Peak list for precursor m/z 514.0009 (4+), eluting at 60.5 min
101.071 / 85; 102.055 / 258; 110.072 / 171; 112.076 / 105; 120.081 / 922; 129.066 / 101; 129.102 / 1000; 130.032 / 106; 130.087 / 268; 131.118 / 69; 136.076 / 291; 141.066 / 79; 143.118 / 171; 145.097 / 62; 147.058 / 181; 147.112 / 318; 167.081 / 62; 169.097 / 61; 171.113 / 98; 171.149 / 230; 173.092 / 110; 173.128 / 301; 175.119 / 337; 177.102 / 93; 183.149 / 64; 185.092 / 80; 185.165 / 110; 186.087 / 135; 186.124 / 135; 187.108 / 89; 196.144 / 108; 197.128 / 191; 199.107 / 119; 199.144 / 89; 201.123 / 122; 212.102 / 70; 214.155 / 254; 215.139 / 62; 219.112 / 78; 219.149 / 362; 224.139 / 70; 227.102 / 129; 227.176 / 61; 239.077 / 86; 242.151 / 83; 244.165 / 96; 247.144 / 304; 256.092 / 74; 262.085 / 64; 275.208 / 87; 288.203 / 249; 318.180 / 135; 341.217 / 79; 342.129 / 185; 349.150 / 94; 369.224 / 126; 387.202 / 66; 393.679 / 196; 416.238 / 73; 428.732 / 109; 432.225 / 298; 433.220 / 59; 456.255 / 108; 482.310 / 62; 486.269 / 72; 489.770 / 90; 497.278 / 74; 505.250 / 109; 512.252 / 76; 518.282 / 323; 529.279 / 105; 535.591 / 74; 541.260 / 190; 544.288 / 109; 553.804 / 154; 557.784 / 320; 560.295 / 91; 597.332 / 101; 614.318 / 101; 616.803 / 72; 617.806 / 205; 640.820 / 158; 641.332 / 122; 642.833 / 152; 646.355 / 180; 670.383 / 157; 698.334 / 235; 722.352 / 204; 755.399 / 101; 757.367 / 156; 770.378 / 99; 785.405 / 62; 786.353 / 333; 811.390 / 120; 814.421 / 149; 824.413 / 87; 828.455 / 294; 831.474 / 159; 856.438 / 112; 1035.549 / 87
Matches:
  VFANPEDC(+71.04)AGFGKGENAKK (90%)
Modifications: propionamide on C8
Share of listed intensity explained: 39%
Bonds covered: 13 of 18
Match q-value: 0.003
Order taken from the database: V1-F2, G12-K13, G14-A17
Assignments: imm(E) = 102.055, imm(F) = 120.081, y(1)-H2O = 129.102, y(1)-NH3 = 130.087, y(1) = 147.112, a(2) = 219.149, b(2) = 247.144, y(2) = 275.208, b(3) = 318.180, int PED = 342.129, y(8)++ = 416.238, b(4) = 432.225, y(9)++ = 489.770, b(5)-NH3 = 512.252, y(10)++ = 518.282, b(5) = 529.279, y(15)+++ = 541.260, y(11)++ = 553.804, y(12)++ = 640.820, y(6) = 646.355, y(13)++ = 698.334, y(15)++ = 811.390, y(8) = 831.474, y(10) = 1035.549

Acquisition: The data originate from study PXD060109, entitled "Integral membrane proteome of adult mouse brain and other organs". The material is from Mus musculus. Conditions of this sample: genotype: wild type; material: lung; extract: integral membrane fraction (carbonate-extracted); time: adult. Digestion: trypsin.